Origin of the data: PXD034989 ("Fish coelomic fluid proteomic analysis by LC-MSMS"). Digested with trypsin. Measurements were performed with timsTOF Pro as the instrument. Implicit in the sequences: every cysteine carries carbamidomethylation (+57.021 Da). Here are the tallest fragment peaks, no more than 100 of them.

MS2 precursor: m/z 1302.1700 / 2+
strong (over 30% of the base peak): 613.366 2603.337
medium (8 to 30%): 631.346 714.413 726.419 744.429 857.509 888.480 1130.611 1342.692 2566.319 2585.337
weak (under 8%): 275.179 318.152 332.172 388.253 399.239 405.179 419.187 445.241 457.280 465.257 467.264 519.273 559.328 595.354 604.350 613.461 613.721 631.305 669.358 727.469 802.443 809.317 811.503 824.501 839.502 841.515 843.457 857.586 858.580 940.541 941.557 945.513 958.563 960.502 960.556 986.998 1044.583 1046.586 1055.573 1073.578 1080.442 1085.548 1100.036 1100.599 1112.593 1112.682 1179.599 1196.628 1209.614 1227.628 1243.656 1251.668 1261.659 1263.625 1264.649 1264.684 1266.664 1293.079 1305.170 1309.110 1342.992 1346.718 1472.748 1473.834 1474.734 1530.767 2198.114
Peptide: SVSMIILLTDGMPNSGVSSTPQIQK
Confidence: almost certain
Molecular formula: C111H191N29O38S2; Calculated monoisotopic mass: 2602.3346 Da; Bond coverage: 13 of 24; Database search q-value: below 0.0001
Peak identities: y3 = 388.253; y5 = 613.366; y6 = 714.413; y8 = 888.480; y13 = 1342.692; y15 = 1530.767; y19^2+ = 986.998; b4 = 405.179; b6 = 631.346; b7 = 744.429; b8 = 857.509; b9 = 958.563; b10 = 1073.578; b11 = 1130.611; b12 = 1261.659; b14 = 1472.748; y12-H2O = 1227.628; b7-H2O = 726.419; b8-H2O = 839.502; b9-H2O = 940.541; b10-H2O = 1055.573; b11-H2O = 1112.593; b12-H2O = 1243.656; p = 2603.337